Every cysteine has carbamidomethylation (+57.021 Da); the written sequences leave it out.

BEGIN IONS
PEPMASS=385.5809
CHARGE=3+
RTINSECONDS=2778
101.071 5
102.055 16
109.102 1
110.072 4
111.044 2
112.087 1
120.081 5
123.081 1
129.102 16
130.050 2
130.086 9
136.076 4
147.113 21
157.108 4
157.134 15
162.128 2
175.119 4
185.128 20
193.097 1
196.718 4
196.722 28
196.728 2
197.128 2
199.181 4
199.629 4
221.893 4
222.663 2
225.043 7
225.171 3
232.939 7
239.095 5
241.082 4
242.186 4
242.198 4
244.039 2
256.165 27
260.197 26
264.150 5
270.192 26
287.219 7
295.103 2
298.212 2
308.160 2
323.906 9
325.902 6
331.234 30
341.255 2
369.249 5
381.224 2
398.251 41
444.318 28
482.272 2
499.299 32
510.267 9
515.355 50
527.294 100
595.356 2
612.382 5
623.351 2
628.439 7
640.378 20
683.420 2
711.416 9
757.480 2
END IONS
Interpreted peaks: 101.071 (Imm-Q), 102.055 (Imm-E), 112.087 (Imm-R-17), 129.102 (y1-18), 130.086 (y1-17), 147.113 (y1), 157.134 (int LA-28), 185.128 (int LA), 199.629 (b3(2+)), 222.663 (y4(2+)), 242.186 (y2-18), 242.198 (a2), 256.165 (int ALA), 260.197 (y2), 264.150 (b4(2+)), 270.192 (b2), 298.212 (int LAL), 331.234 (y3), 369.249 (int LALA), 381.224 (b3-17), 398.251 (b3), 444.318 (y4), 499.299 (a4), 510.267 (b4-17), 515.355 (y5), 527.294 (b4), 612.382 (a5), 623.351 (b5-17), 628.439 (y6), 640.378 (b5), 683.420 (a6), 711.416 (b6), 757.480 (y7)
Peptide matches:
  RLQELALALK - 0.99
Modifications: none; Precursor error: +2.2 ppm; Bond coverage: 8 of 9; Organism: Homo sapiens; Precursor neutral mass: 1153.721 Da; Order not shown by the fragments: R1-L2

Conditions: The sample analysed here came from Homo sapiens. Conditions of this sample: strain: HEK293; material: cells; fraction: 03. Peptides were produced with trypsin as the protease. Fragmentation was done with HCD.